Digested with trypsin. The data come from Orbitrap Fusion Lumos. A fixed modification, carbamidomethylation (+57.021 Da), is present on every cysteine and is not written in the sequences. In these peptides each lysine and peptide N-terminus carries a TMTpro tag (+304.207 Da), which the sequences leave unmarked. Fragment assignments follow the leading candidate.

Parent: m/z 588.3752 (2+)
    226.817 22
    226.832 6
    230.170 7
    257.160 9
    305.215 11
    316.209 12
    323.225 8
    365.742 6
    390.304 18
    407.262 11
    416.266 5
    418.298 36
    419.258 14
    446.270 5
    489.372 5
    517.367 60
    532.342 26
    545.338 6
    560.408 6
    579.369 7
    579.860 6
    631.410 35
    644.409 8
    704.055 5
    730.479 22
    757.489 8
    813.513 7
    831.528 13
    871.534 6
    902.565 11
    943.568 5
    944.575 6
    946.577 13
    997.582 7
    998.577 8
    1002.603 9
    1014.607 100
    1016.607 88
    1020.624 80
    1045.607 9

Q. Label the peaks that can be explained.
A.
446.270	y4
545.338	y5
644.409	y6
757.489	y7
419.258	b1
532.342	b2
631.410	b3
730.479	b4
831.528	b5
902.565	b6
257.160	y2-17
813.513	b5-18
579.369	parent-18^2
579.860	parent-17^2
305.215	whole tag

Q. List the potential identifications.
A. NLVVTAVR 99%

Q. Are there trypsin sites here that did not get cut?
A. There are none.

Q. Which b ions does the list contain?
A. b1, b2, b3, b4, b5 and b6.

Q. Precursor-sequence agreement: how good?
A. Against the calculated m/z of 588.3752, the error is 0.0 ppm.

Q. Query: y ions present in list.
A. y4, y5, y6 and y7.